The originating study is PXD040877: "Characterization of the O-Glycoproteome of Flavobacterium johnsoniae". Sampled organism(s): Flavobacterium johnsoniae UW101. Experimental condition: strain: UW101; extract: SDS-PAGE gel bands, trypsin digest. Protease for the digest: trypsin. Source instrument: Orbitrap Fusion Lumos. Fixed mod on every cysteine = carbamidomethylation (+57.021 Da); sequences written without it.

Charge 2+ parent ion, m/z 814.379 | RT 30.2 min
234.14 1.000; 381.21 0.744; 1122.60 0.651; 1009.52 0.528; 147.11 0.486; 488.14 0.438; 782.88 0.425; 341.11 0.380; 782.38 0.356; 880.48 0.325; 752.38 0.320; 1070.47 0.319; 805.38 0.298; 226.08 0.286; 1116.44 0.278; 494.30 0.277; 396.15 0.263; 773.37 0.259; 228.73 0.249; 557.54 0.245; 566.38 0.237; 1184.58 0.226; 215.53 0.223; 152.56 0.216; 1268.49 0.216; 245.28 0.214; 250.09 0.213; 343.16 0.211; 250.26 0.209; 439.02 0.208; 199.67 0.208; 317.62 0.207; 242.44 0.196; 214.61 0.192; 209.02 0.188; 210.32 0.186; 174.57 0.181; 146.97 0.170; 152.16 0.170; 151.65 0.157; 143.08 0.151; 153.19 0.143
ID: ENDM[Oxidation]LEKEEIFSK
Estimated confidence: almost certain, 99%
Other contenders: none
Mods: oxidation on M4
Molecular formula: C69H110N16O27S
Calculated mass: 1626.7447 Da
Bond coverage: 8 of 12
Organism: Flavobacterium johnsoniae
Observed mass: 1626.743 Da
Order not shown by the fragments: E1-M4
Annotated peaks:
147.11 y1
234.14 y2
381.21 y3
494.30 y4
752.38 y6
880.48 y7
1009.52 y8
1122.60 y9
226.08 b2-H2O
341.11 b3-H2O
488.14 b4-H2O
1070.47 b9-CH4SO
1116.44 b9-H2O
782.38 precursor-CH4SO(2+)
805.38 precursor-H2O(2+)
782.88 precursor-CH4SO(2+)+i